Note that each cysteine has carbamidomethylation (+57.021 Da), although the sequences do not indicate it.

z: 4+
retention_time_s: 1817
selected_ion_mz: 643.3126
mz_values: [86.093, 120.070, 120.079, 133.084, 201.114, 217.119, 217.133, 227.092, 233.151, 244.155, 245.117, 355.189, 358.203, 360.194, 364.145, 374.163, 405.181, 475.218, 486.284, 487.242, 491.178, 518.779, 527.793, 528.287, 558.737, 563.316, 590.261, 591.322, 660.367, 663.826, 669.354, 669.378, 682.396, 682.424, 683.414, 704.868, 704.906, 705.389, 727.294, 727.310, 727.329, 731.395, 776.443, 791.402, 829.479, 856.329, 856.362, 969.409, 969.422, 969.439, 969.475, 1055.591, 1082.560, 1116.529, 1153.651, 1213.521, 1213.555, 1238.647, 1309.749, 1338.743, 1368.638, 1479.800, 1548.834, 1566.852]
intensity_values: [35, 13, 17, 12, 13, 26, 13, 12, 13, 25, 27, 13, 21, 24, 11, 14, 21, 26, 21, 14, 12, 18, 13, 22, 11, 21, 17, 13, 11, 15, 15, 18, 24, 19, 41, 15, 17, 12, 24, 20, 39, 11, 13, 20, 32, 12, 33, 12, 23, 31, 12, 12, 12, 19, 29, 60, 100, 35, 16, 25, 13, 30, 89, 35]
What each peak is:
120.079  immonium F
486.284  y4
528.287  y9++
563.316  b5
660.367  b6
682.424  y6
791.402  b7
829.479  y7
1055.591  y9
1116.529  y19-NH3++
1368.638  b12
Assignment: SSFKLPMFDADEFPEFPVIEPK
Match confidence: 85%
Other contenders: SSFKLPMFDADEFPEFPIIDPK 5%
Formula: C122H176N24O35S; Bonds covered: 8 of 21; Neutral mass: 2569.221 Da; Order taken from the database: S1-L5, F8-E12, P14-E15, P17-V18, I19-K22

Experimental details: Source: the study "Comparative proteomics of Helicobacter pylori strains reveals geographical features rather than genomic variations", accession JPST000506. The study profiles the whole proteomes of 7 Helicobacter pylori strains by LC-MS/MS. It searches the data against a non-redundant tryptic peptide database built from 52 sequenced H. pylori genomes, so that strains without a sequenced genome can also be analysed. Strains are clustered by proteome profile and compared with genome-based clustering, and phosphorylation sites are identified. The sample: organism: Helicobacter pylori. Proteolytic enzyme: trypsin.